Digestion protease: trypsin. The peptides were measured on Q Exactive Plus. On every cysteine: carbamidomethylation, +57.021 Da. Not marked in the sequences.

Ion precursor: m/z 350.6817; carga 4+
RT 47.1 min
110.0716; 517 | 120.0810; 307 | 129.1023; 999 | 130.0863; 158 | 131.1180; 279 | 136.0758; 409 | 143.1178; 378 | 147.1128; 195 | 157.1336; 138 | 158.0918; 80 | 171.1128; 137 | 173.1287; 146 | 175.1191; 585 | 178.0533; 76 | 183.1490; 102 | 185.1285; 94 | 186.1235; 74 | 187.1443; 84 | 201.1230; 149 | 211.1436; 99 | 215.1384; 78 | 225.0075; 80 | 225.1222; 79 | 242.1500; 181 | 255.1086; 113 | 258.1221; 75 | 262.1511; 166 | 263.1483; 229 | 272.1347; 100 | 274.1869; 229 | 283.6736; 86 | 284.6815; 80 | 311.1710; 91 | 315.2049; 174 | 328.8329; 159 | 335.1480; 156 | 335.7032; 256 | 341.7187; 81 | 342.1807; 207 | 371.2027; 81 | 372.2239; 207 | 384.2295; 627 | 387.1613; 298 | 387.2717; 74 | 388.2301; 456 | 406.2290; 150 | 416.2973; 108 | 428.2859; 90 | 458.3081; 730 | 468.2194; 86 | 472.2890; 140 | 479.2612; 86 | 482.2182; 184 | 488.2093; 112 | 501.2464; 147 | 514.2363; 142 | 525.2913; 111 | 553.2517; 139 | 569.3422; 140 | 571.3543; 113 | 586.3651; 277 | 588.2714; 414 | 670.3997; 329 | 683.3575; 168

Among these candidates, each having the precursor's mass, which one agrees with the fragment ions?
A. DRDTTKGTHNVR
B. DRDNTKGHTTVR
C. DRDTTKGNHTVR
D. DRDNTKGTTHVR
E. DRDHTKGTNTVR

Answer A: DRDTTKGTHNVR. Ion matches (b and y): 11 for A, 4 for B, 8 for C, 4 for D and 5 for E.

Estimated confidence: 0.99
Peak annotations:
imm(H) 110.0716
y1-NH3 158.0918
y1 175.1191
b2-NH3 255.1086
y4++ 263.1483
b2 272.1347
y2 274.1869
y6++ 342.1807
y3-NH3 371.2027
b3 387.1613
y3 388.2301
y7++ 406.2290
b4 488.2093
y4 525.2913
y6 683.3575